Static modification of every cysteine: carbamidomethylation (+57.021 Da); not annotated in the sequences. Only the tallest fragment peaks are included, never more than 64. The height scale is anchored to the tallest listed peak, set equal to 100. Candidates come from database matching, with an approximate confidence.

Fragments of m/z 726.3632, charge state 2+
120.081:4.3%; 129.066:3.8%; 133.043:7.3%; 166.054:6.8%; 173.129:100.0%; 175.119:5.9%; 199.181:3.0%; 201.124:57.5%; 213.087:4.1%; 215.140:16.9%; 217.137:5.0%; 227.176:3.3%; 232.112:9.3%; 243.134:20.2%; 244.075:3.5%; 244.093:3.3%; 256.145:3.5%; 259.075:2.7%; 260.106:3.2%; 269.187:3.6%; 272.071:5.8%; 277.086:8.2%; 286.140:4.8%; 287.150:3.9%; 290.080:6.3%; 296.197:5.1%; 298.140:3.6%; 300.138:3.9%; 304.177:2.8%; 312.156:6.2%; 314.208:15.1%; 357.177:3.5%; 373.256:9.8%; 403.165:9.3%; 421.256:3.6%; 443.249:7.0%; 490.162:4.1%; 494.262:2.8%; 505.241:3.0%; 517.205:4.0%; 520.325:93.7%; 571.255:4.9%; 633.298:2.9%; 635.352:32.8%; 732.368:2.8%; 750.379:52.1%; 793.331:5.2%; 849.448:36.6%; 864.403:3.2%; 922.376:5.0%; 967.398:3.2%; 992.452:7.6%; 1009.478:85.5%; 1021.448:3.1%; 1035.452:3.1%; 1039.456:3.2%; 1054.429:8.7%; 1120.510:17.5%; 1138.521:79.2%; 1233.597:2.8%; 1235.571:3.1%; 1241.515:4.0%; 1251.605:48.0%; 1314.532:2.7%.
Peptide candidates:
* SIIECVDDFRVV | 99%
Matched intensity: 85%
Bond coverage: 9 of 11
Protein: SEC23-interacting protein (SEC23IP, Q9Y6Y8)
Species: Homo sapiens
Precursor neutral mass: 1450.712 Da
Peak annotations:
120.081:4.3% immonium F; 129.066:3.8% ?; 133.043:7.3% immonium C(cam); 166.054:6.8% ?; 173.129:100.0% a2; 175.119:5.9% ?; 199.181:3.0% internal II-CO; 201.124:57.5% b2; 213.087:4.1% ?; 215.140:16.9% internal IE-CO; 217.137:5.0% ?; 227.176:3.3% internal II; 232.112:9.3% internal CV-CO; 243.134:20.2% internal IE; 244.075:3.5% ?; 244.093:3.3% ?; 256.145:3.5% ?; 259.075:2.7% ?; 260.106:3.2% internal CV; 269.187:3.6% ?; 272.071:5.8% internal EC-H2O; 277.086:8.2% ?; 286.140:4.8% ?; 287.150:3.9% ?; 290.080:6.3% internal EC; 296.197:5.1% b3-H2O; 298.140:3.6% ?; 300.138:3.9% ?; 304.177:2.8% internal FR; 312.156:6.2% ?; 314.208:15.1% b3; 357.177:3.5% ?; 373.256:9.8% y3; 403.165:9.3% internal IEC; 421.256:3.6% ?; 443.249:7.0% b4; 490.162:4.1% internal CVDD; 494.262:2.8% ?; 505.241:3.0% y8 2+; 517.205:4.0% ?; 520.325:93.7% y4; 571.255:4.9% ?; 633.298:2.9% ?; 635.352:32.8% y5; 732.368:2.8% y6-H2O; 750.379:52.1% y6; 793.331:5.2% ?; 849.448:36.6% y7; 864.403:3.2% ?; 922.376:5.0% ?; 967.398:3.2% ?; 992.452:7.6% y8-NH3; 1009.478:85.5% y8; 1021.448:3.1% ?; 1035.452:3.1% ?; 1039.456:3.2% ?; 1054.429:8.7% ?; 1120.510:17.5% y9-H2O; 1138.521:79.2% y9; 1233.597:2.8% y10-H2O; 1235.571:3.1% b10; 1241.515:4.0% ?; 1251.605:48.0% y10; 1314.532:2.7% ?.

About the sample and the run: Taxon: Homo sapiens. Recorded for this sample: clinical group: histologically normal; time: adult; material: CD4+ T cells; extract: basic reversed-phase peptide fractionation; method: basic reversed-phase fractionation, LTQ Orbitrap Elite; fraction: 09. MS2 fragmentation method: HCD.